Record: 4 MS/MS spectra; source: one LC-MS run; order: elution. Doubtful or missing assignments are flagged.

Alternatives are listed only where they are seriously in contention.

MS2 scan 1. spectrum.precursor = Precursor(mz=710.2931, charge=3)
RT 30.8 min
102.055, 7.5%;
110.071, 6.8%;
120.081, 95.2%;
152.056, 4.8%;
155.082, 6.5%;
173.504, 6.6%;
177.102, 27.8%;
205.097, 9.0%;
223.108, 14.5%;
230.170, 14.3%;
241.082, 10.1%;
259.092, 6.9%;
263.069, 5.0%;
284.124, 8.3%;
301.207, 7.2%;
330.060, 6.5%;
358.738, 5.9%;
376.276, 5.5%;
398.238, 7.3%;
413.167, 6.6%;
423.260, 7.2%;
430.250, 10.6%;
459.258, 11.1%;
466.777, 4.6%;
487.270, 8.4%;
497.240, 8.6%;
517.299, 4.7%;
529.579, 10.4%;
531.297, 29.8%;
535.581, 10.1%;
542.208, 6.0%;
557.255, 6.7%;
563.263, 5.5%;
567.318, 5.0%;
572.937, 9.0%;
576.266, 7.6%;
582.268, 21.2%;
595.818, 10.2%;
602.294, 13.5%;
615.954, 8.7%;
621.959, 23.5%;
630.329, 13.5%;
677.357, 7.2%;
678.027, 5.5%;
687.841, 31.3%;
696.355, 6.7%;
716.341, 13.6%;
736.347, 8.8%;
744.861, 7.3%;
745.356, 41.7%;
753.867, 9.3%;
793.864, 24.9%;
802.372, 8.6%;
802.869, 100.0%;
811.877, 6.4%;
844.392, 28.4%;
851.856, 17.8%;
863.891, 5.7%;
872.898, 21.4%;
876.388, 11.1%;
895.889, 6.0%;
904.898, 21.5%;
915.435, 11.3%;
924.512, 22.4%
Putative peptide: [+229.1629]-K[+229.1629]EESEES[+79.9663]DDDM[+15.9949]GFG
Posterior probability: 99%
Competing matches: none found
Mass error: -1.1 ppm; Bond coverage: 7 of 13; Measured neutral mass: 2127.857 Da; Specificity: one end was not made by the enzyme; Stretches of unproven order: K1-E2, S7-D10, M11-G12, F13-G14
Ion assignments:
102.055, 7.5% immonium E;
110.071, 6.8% n/a;
120.081, 95.2% immonium F;
152.056, 4.8% n/a;
155.082, 6.5% n/a;
173.504, 6.6% n/a;
177.102, 27.8% n/a;
205.097, 9.0% y2-H2O;
223.108, 14.5% y2;
230.170, 14.3% whole tag;
241.082, 10.1% internal EE-H2O;
259.092, 6.9% internal EE;
263.069, 5.0% internal DM[+15.9949];
284.124, 8.3% n/a;
301.207, 7.2% n/a;
330.060, 6.5% n/a;
358.738, 5.9% b2²⁺;
376.276, 5.5% n/a;
398.238, 7.3% n/a;
413.167, 6.6% n/a;
423.260, 7.2% b3²⁺;
430.250, 10.6% n/a;
459.258, 11.1% n/a;
466.777, 4.6% b4²⁺;
487.270, 8.4% n/a;
497.240, 8.6% n/a;
517.299, 4.7% n/a;
529.579, 10.4% n/a;
531.297, 29.8% b5²⁺;
535.581, 10.1% n/a;
542.208, 6.0% n/a;
557.255, 6.7% n/a;
563.263, 5.5% n/a;
567.318, 5.0% n/a;
572.937, 9.0% n/a;
576.266, 7.6% n/a;
582.268, 21.2% n/a;
595.818, 10.2% b6²⁺;
602.294, 13.5% n/a;
615.954, 8.7% n/a;
621.959, 23.5% n/a;
630.329, 13.5% b7-H3PO4²⁺;
677.357, 7.2% n/a;
678.027, 5.5% n/a;
687.841, 31.3% b8-H3PO4²⁺;
696.355, 6.7% n/a;
716.341, 13.6% n/a;
736.347, 8.8% n/a;
744.861, 7.3% n/a;
745.356, 41.7% b9-H3PO4²⁺;
753.867, 9.3% n/a;
793.864, 24.9% n/a;
802.372, 8.6% n/a;
802.869, 100.0% b10-H3PO4²⁺;
811.877, 6.4% n/a;
844.392, 28.4% n/a;
851.856, 17.8% b10²⁺;
863.891, 5.7% n/a;
872.898, 21.4% n/a;
876.388, 11.1% b11-H3PO4²⁺;
895.889, 6.0% n/a;
904.898, 21.5% b12-H3PO4²⁺;
915.435, 11.3% n/a;
924.512, 22.4% n/a

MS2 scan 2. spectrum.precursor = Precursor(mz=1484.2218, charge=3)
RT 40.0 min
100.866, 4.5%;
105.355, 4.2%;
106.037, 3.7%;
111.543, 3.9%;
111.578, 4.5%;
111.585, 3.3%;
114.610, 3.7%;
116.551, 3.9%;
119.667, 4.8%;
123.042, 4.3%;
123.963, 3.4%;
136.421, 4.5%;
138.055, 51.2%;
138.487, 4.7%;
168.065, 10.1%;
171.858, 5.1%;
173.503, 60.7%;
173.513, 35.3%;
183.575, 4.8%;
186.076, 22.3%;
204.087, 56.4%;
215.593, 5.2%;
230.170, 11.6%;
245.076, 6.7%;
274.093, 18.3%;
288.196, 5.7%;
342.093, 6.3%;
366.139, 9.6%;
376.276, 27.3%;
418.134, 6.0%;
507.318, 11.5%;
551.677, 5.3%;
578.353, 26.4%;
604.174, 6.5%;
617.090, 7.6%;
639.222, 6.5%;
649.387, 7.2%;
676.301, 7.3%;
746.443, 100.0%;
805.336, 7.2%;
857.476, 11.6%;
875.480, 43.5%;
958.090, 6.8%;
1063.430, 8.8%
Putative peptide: [+229.1629]-EDSDEEEDDDSEEDEEDDEDEDEDEDEIEPAAMK[+229.1629] picked at isotope +1
Posterior probability: 90%
Competing matches: none found
Bond coverage: 9 of 33; Taxon: Homo sapiens; Measured neutral mass: 4449.644 Da (M+1 peak); Stretches of unproven order: E1-D4, D8-I28
Ion assignments:
100.866, 4.5% n/a;
105.355, 4.2% n/a;
106.037, 3.7% n/a;
111.543, 3.9% n/a;
111.578, 4.5% n/a;
111.585, 3.3% n/a;
114.610, 3.7% n/a;
116.551, 3.9% n/a;
119.667, 4.8% n/a;
123.042, 4.3% n/a;
123.963, 3.4% n/a;
136.421, 4.5% n/a;
138.055, 51.2% n/a;
138.487, 4.7% n/a;
168.065, 10.1% n/a;
171.858, 5.1% n/a;
173.503, 60.7% n/a;
173.513, 35.3% n/a;
183.575, 4.8% n/a;
186.076, 22.3% n/a;
204.087, 56.4% n/a;
215.593, 5.2% n/a;
230.170, 11.6% whole tag;
245.076, 6.7% n/a;
274.093, 18.3% n/a;
288.196, 5.7% n/a;
342.093, 6.3% n/a;
366.139, 9.6% n/a;
376.276, 27.3% y1;
418.134, 6.0% n/a;
507.318, 11.5% y2;
551.677, 5.3% n/a;
578.353, 26.4% y3;
604.174, 6.5% n/a;
617.090, 7.6% n/a;
639.222, 6.5% n/a;
649.387, 7.2% y4;
676.301, 7.3% b4;
746.443, 100.0% y5;
805.336, 7.2% b5;
857.476, 11.6% y6-H2O;
875.480, 43.5% y6;
958.090, 6.8% n/a;
1063.430, 8.8% b7

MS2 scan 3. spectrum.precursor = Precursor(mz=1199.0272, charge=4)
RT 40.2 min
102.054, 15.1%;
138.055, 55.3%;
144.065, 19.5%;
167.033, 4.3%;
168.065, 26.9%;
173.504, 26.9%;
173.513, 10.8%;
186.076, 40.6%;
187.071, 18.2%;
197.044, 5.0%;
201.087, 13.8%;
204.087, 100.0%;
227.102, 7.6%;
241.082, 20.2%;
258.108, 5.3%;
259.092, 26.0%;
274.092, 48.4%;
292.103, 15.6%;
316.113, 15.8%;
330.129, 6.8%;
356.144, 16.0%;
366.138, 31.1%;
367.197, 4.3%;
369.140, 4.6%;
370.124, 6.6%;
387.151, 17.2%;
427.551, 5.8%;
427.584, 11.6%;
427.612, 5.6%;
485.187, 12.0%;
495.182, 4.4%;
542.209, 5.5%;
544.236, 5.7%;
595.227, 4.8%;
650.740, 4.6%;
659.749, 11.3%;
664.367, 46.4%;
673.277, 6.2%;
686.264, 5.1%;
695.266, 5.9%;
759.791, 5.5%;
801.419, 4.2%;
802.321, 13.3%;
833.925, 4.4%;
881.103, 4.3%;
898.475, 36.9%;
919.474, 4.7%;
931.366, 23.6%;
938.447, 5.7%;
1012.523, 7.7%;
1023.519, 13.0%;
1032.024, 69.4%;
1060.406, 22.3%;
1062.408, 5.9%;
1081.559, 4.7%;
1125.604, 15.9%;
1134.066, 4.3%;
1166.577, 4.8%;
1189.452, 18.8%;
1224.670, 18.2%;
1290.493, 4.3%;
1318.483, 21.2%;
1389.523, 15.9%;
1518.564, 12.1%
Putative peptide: [+229.1629]-T[+79.9663]T[+79.9663]IPEEEEEEEEAAGVVVEEELFHQQGTPRASN[+0.9840]RSC[+57.0215]AIM picked at isotope +1
Posterior probability: 30%
Competing matches: [+229.1629]-T[+79.9663]T[+79.9663]IPEEEEEEEEAAGVVVEEELFHQ[+0.9840]QGTPRASNRSC[+57.0215]AIM picked at isotope +1 (10%); [+229.1629]-T[+79.9663]T[+79.9663]IPEEEEEEEEAAGVVVEEELFHQQ[+0.9840]GTPRASNRSC[+57.0215]AIM picked at isotope +1 (10%); other (50%)
Measured neutral mass: 4792.080 Da (M+1 peak)
Ion assignments under the best match:
102.054, 15.1% immonium E;
138.055, 55.3% n/a;
144.065, 19.5% n/a;
167.033, 4.3% n/a;
168.065, 26.9% n/a;
173.504, 26.9% n/a;
173.513, 10.8% n/a;
186.076, 40.6% n/a;
187.071, 18.2% n/a;
197.044, 5.0% n/a;
201.087, 13.8% n/a;
204.087, 100.0% n/a;
227.102, 7.6% n/a;
241.082, 20.2% n/a;
258.108, 5.3% n/a;
259.092, 26.0% n/a;
274.092, 48.4% n/a;
292.103, 15.6% n/a;
316.113, 15.8% n/a;
330.129, 6.8% n/a;
356.144, 16.0% n/a;
366.138, 31.1% n/a;
367.197, 4.3% n/a;
369.140, 4.6% n/a;
370.124, 6.6% n/a;
387.151, 17.2% n/a;
427.551, 5.8% n/a;
427.584, 11.6% n/a;
427.612, 5.6% n/a;
485.187, 12.0% n/a;
495.182, 4.4% n/a;
542.209, 5.5% n/a;
544.236, 5.7% n/a;
595.227, 4.8% n/a;
650.740, 4.6% n/a;
659.749, 11.3% n/a;
664.367, 46.4% n/a;
673.277, 6.2% n/a;
686.264, 5.1% n/a;
695.266, 5.9% n/a;
759.791, 5.5% n/a;
801.419, 4.2% n/a;
802.321, 13.3% b4;
833.925, 4.4% n/a;
881.103, 4.3% n/a;
898.475, 36.9% n/a;
919.474, 4.7% n/a;
931.366, 23.6% b5;
938.447, 5.7% n/a;
1012.523, 7.7% n/a;
1023.519, 13.0% n/a;
1032.024, 69.4% n/a;
1060.406, 22.3% b6;
1062.408, 5.9% n/a;
1081.559, 4.7% n/a;
1125.604, 15.9% n/a;
1134.066, 4.3% n/a;
1166.577, 4.8% n/a;
1189.452, 18.8% b7;
1224.670, 18.2% n/a;
1290.493, 4.3% a8;
1318.483, 21.2% b8;
1389.523, 15.9% n/a;
1518.564, 12.1% n/a

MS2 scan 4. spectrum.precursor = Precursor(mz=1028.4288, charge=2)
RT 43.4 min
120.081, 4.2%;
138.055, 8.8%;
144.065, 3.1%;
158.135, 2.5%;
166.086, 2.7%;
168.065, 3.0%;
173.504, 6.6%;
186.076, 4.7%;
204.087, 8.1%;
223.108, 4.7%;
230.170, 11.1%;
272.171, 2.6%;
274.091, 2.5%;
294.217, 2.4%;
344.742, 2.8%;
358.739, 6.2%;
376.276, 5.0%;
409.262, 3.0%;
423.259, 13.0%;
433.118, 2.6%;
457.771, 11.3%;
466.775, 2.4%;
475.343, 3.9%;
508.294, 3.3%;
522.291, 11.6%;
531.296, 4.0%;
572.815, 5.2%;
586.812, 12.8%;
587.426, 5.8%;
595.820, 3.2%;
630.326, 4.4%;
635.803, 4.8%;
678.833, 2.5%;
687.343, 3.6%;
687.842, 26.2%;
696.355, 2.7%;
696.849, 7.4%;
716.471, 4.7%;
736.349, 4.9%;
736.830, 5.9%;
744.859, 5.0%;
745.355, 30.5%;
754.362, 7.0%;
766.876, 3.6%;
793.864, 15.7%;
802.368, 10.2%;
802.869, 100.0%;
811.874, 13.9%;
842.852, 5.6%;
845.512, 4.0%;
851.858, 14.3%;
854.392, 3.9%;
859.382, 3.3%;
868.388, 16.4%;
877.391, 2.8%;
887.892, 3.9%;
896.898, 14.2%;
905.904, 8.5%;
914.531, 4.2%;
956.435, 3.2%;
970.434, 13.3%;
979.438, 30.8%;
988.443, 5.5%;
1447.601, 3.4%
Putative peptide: [+229.1629]-K[+229.1629]EES[+79.9663]EESDDDMGF
Posterior probability: 98%
Competing matches: none found
Mass error: -0.1 ppm; Bond coverage: 8 of 12; Measured neutral mass: 2054.843 Da; Specificity: one end was not made by the enzyme; Stretches of unproven order: S4-E6, S7-D8
Ion assignments:
120.081, 4.2% immonium F;
138.055, 8.8% n/a;
144.065, 3.1% n/a;
158.135, 2.5% n/a;
166.086, 2.7% y1;
168.065, 3.0% n/a;
173.504, 6.6% n/a;
186.076, 4.7% n/a;
204.087, 8.1% n/a;
223.108, 4.7% y2;
230.170, 11.1% whole tag;
272.171, 2.6% n/a;
274.091, 2.5% n/a;
294.217, 2.4% n/a;
344.742, 2.8% n/a;
358.739, 6.2% n/a;
376.276, 5.0% n/a;
409.262, 3.0% n/a;
423.259, 13.0% n/a;
433.118, 2.6% internal SDDD;
457.771, 11.3% n/a;
466.775, 2.4% n/a;
475.343, 3.9% n/a;
508.294, 3.3% n/a;
522.291, 11.6% n/a;
531.296, 4.0% n/a;
572.815, 5.2% n/a;
586.812, 12.8% b6-H3PO4²⁺;
587.426, 5.8% b1;
595.820, 3.2% n/a;
630.326, 4.4% b7-H3PO4²⁺;
635.803, 4.8% b6²⁺;
678.833, 2.5% n/a;
687.343, 3.6% n/a;
687.842, 26.2% b8-H3PO4²⁺;
696.355, 2.7% n/a;
696.849, 7.4% n/a;
716.471, 4.7% b2;
736.349, 4.9% n/a;
736.830, 5.9% b8²⁺;
744.859, 5.0% n/a;
745.355, 30.5% b9-H3PO4²⁺;
754.362, 7.0% n/a;
766.876, 3.6% n/a;
793.864, 15.7% n/a;
802.368, 10.2% n/a;
802.869, 100.0% b10-H3PO4²⁺;
811.874, 13.9% n/a;
842.852, 5.6% b10-H2O²⁺;
845.512, 4.0% b3;
851.858, 14.3% b10²⁺;
854.392, 3.9% n/a;
859.382, 3.3% n/a;
868.388, 16.4% b11-H3PO4²⁺;
877.391, 2.8% n/a;
887.892, 3.9% n/a;
896.898, 14.2% b12-H3PO4²⁺;
905.904, 8.5% n/a;
914.531, 4.2% b4-H3PO4;
956.435, 3.2% n/a;
970.434, 13.3% n/a;
979.438, 30.8% precursor-H3PO4²⁺;
988.443, 5.5% n/a;
1447.601, 3.4% n/a

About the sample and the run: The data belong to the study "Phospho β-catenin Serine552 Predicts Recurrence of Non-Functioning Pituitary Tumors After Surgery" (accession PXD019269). Sample origin: Homo sapiens. SDS lysis of frozen tumour tissue, pooling per subgroup, trypsin digestion, TMT 4-plex labelling, basic pH RP fractionation into 12 fractions, TiO2 phosphopeptide enrichment; nanoLC-MS/MS on Orbitrap Fusion/Velos, HCD, data-dependent. Conditions of this sample: material: pituitary tumour tissue; clinical group: non-functioning pituitary tumour; extract: TiO2 phosphopeptide enrichment; tmt channels: non-invasive/non-recurrent (126), invasive (127, 129), recurrent (130); fraction: bRPLC fraction 8. The digest was prepared with trypsin. Frag. method: HCD.